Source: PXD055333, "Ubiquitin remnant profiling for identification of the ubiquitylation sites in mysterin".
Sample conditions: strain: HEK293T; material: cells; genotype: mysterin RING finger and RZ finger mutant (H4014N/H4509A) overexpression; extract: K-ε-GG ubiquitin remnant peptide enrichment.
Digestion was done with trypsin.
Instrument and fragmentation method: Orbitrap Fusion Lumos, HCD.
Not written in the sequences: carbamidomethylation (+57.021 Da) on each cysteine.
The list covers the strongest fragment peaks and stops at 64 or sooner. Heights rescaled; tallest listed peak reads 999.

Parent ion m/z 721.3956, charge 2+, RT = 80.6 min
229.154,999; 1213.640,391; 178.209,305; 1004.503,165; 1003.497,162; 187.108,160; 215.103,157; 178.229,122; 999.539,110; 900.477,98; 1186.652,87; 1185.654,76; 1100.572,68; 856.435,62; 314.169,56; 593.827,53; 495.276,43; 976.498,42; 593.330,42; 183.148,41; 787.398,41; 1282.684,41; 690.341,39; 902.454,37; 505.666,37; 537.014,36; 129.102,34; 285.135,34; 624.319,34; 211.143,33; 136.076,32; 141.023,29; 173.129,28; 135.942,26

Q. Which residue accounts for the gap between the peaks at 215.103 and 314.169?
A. A difference of 99.066 is observed; it matches valine (V), residue mass 99.068.

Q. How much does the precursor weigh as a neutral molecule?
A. Neutral mass: 1440.777 Da; formula: (m/z − 1.00728) × 2.

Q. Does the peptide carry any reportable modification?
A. Yes. What should be reported: a diglycine remnant of ubiquitin on K5.

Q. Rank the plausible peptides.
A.
  DVVYK[+114.0429]HFPIPL (99%)

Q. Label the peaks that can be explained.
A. 229.154 = y2, 215.103 = b2, 314.169 = b3, 856.435 = b6, 1003.497 = b7, 1100.572 = b8, 1213.640 = b9, 211.143 = y2-18, 187.108 = a2, 285.135 = HF internal, 690.341 = YK[+114.0429]HF internal, 136.076 = immonium Y, 1004.503 = b7 M+1

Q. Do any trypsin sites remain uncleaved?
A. The peptide contains none.

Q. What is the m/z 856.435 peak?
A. Peak m/z 856.435 -> b6: the first 6 residues (DVVYKH), charge 1+.